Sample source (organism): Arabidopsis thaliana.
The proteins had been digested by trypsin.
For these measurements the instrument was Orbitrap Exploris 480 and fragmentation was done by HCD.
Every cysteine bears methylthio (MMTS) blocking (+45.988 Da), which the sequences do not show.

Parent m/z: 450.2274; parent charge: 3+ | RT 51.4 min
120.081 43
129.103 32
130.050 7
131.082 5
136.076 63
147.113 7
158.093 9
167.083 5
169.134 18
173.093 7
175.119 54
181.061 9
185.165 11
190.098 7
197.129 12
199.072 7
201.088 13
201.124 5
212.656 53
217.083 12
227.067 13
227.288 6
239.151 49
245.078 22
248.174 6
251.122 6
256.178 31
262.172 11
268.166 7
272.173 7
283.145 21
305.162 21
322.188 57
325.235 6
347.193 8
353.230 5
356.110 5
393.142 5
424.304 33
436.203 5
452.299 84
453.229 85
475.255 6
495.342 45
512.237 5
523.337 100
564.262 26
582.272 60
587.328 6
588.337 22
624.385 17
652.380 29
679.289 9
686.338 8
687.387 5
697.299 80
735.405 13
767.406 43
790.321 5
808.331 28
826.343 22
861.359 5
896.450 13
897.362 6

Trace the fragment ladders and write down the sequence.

The precursor ion at m/z 450.2274 carries charge 3+, so its neutral mass is 1347.660 Da.

Series: y; read from: C-terminus; start: water plus a proton (19.018):
y1 175.119: +156.101 = R
y2 322.188: +147.069 = F
y3 453.229: +131.041 = M
y4 582.272: +129.043 = E
y5 697.299: +115.027 = D
y6 826.343: +129.044 = E
Intact peptide (MH+) less the final y ion: 522.32 = an unassigned stretch

Take a proton (1.007) as the start and read the b series from the N-terminus:
b2 256.178: +255.171 = perhaps R + V (order unknown)
b3 353.230: +97.052 = P
b4 452.299: +99.069 = V
b5 523.337: +71.038 = A
b6 652.380: +129.043 = E
b7 767.406: +115.026 = D
b8 896.450: +129.044 = E
MH+ less water exceeds the last b ion by 434.21, corresponding to an unassigned stretch

Result: [255.171]PVAEDEMFR, incomplete where a mass is shown.

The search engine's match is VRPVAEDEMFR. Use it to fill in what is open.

255.171 Da is VR, whose residues add up to 255.170.
Calculated mass 1347.661 Da; observed 1347.660 Da.

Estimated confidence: almost certain, 99%
Peak labels: y1 = 175.119, y2 = 322.188, y3 = 453.229, y4 = 582.272, y5 = 697.299, y6 = 826.343, b2 = 256.178, b3 = 353.230, b4 = 452.299, b5 = 523.337, b5 2+ = 262.172, b6 = 652.380, b7 = 767.406, b8 = 896.450, y1-NH3 = 158.093, y2-NH3 = 305.162, y3-NH3 = 436.203, y4-H2O = 564.262, y5-H2O = 679.289, y6-H2O = 808.331, b2-NH3 = 239.151, b2-NH3 2+ = 120.081, a3 = 325.235, a4 = 424.304, a5 = 495.342, a6 = 624.385, internal-PV-CO = 169.134, internal-AE-CO = 173.093, internal-PV = 197.129, internal-AE = 201.088, internal-ED-CO = 217.083, internal-ED-H2O = 227.067, internal-ED = 245.078, internal-PVA = 268.166, internal-PVAED = 512.237